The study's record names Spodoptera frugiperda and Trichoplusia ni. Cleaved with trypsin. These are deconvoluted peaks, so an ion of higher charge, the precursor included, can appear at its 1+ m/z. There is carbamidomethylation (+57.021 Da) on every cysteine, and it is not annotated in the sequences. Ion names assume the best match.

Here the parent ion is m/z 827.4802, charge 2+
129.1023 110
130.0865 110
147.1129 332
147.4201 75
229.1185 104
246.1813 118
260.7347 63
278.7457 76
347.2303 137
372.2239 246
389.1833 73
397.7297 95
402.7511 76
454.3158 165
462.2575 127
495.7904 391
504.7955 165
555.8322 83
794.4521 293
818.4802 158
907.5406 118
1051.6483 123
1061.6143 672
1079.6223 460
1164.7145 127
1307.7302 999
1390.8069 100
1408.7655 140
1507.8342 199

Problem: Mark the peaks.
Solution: y1 = 147.1129, y2 = 246.1813, y3 = 347.2303, y4 = 462.2575, b4 = 454.3158, b7 = 794.4521, b7²⁺ = 397.7297, b8 = 907.5406, b9²⁺ = 504.7955, b10 = 1079.6223, b12 = 1307.7302, b14 = 1507.8342, y1-H2O = 129.1023, y1-NH3 = 130.0865, b9-H2O²⁺ = 495.7904, b10-H2O = 1061.6143, parent-H2O²⁺ = 818.4802, int. ID = 229.1185

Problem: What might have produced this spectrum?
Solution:
1. RALLPNEITAIDTVK | 99%

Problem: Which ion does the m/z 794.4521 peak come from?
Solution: m/z 794.4521 represents b7, namely the first 7 residues (RALLPNE), charge 1+.